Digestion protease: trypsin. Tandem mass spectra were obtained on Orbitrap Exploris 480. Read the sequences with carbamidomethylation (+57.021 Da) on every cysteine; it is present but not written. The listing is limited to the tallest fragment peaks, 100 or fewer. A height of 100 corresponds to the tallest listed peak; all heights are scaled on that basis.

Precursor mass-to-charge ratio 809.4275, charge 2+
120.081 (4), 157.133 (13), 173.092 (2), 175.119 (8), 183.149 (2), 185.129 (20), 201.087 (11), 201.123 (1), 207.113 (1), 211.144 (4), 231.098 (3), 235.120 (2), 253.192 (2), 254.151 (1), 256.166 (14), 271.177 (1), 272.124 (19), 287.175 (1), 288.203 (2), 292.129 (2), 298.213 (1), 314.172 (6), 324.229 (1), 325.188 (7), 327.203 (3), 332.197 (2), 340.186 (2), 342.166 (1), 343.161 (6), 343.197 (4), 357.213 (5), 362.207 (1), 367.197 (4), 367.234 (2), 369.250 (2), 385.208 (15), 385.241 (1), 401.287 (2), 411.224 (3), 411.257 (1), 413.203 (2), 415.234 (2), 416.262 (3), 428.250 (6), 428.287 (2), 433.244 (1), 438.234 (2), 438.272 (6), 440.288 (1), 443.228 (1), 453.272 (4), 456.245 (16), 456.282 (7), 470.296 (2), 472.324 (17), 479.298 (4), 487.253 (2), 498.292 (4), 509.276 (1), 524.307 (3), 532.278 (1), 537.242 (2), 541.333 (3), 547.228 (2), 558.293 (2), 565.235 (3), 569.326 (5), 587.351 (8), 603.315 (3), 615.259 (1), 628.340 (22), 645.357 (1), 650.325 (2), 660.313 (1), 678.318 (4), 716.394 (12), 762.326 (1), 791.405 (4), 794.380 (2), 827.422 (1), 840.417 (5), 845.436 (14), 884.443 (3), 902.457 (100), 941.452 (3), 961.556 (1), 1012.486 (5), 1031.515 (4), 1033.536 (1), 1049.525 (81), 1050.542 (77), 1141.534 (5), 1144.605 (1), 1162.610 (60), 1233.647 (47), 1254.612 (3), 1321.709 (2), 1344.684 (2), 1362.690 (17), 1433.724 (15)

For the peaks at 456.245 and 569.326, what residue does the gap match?
A difference of 113.081 is observed; it matches leucine or isoleucine (L/I), residue mass 113.084.

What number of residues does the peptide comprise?
Its length is 15 residues.

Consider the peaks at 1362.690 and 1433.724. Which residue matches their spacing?
Gap of 71.034 observed, consistent with residue mass 71.037 for alanine (A).

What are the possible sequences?
#1 ALAEALFGEEDALIR [99%]

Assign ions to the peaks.
y1 at 175.119 | y2 at 288.203 | y3 at 401.287 | y4 at 472.324 | y5 at 587.351 | y7 at 845.436 | y9 at 1049.525 | y10 at 1162.610 | y11 at 1233.647 | y12 at 1362.690 | y13 at 1433.724 | b2 at 185.129 | b3 at 256.166 | b4 at 385.208 | b5 at 456.245 | b6 at 569.326 | b7 at 716.394 | b9 at 902.457 | y2-NH3 at 271.177 | y7-H2O at 827.422 | y10-H2O at 1144.605 | y12-H2O at 1344.684 | b4-H2O at 367.197 | b5-H2O at 438.234 | b9-H2O at 884.443 | a2 at 157.133 | a4 at 357.213 | a5 at 428.250 | a6 at 541.333 | internal-AE-CO at 173.092 | internal-AE at 201.087 | internal-AEA at 272.124 | internal-LAE at 314.172 | internal-ALF at 332.197 | imm F at 120.081
Further peaks fit a co-eluting peptide: ALLSAIPIPDPDIQR, 2+, precursor 809.96. Ions: b3 at 298.213 | b4 at 385.241 | y3 at 416.262 | b5 at 456.282 | y5 at 628.340 | y7 at 840.417 | y12 at 1321.709